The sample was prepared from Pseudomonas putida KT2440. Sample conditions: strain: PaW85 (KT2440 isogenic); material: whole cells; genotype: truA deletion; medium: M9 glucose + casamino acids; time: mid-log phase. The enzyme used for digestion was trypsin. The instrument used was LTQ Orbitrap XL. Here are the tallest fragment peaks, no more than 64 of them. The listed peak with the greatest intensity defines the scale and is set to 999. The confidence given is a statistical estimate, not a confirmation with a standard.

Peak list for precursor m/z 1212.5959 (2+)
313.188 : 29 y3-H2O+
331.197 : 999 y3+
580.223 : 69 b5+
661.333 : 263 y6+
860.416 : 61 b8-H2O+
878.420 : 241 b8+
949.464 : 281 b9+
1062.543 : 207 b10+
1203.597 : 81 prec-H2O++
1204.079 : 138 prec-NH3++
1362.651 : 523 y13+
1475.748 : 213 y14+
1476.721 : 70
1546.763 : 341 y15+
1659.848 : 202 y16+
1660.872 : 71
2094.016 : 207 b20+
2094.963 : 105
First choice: YTDAEGKLALGGTC[Carbamidomethyl]LNVGC[Carbamidomethyl]IPSK
Probability: 90%
Not ruled out: none
PTMs: carbamidomethylation on C14 and carbamidomethylation on C19 | Molecular formula: C103H170N28O35S2 | Calculated mass: 2423.1825 Da | Matched intensity: 94%